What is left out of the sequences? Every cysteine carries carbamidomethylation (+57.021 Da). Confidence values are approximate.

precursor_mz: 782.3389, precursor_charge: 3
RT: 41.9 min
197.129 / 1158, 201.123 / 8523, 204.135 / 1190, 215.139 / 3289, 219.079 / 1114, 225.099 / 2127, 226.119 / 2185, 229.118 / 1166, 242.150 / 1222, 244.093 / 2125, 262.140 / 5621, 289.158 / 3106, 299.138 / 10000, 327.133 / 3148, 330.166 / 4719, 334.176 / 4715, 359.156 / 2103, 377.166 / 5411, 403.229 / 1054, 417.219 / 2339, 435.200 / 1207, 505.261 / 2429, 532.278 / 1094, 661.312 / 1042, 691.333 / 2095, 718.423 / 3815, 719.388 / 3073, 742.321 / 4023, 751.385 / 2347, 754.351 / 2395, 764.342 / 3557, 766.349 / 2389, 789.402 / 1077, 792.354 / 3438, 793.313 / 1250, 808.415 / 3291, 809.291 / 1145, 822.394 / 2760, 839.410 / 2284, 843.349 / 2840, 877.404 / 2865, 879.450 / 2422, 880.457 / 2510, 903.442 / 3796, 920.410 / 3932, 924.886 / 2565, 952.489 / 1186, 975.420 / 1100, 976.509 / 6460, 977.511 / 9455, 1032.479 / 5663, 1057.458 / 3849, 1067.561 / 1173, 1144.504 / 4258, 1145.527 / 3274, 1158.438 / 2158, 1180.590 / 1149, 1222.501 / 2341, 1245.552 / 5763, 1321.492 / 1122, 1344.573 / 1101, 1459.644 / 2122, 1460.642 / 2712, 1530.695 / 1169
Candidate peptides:
  GLYYYSN[Deamidated]GDRYDGEWKDDK (confident, 98%)
Intensity explained: 18%
Measured neutral mass: 2343.995 Da
Stretches of unproven order: G1-Y3, S6-N7, G8-D12, G13-W15, D18-K19
Labelled peaks:
262.14	y2
377.17	y3
505.26	y4
877.40	y7
742.32	y12^2
843.35	y14^2
924.89	y15^2
334.18	b3
359.16	y3-H2O
435.20	internal-DRY

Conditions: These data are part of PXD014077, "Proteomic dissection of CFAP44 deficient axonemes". The sample material stems from Leishmania mexicana MHOM/GT/2001/U1103. Digestion: trypsin. Setup: Q Exactive, HCD.